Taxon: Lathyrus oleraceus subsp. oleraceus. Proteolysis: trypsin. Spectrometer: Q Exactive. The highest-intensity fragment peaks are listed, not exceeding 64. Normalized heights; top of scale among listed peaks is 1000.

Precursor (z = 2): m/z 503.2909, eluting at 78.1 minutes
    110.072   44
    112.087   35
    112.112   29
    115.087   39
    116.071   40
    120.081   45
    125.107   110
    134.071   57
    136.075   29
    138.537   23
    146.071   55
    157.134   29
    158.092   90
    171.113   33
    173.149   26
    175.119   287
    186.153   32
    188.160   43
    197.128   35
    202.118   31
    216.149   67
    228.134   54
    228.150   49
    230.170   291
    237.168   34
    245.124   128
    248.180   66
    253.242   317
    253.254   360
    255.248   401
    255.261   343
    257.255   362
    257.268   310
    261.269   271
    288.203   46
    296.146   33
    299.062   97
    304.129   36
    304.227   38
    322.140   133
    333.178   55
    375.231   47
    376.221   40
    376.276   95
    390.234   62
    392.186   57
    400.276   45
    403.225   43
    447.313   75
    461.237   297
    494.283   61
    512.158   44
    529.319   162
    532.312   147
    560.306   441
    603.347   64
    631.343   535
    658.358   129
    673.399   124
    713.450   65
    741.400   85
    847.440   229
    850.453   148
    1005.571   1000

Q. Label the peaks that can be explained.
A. 175.119: y1 +R | 288.203: y2 +I | 375.231: y3 +S | 560.306: b3 +(+229.16)-GWS | 631.343: b4 +A | 158.092: y1-17 | 532.312: a3 | 603.347: a4 | 494.283: precursor-18^2+ | 1005.571: precursor | 112.087: imm. R-17 | 230.170: cleaved tag

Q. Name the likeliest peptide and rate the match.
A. {"(+229.16)-GWSASIR": 0.90}

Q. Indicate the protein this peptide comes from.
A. phosphoribosylformylglycinamidine synthase (KIW84_070666, A0A9D4VG90, Pisum sativum), residues 1206 to 1212.

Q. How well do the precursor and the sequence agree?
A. A theoretical m/z of 503.2876 puts the error at +6.6 ppm.

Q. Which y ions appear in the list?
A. y1, y2 and y3.

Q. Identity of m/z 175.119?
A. m/z 175.119 represents y1, namely the last residue (R), charge 1+.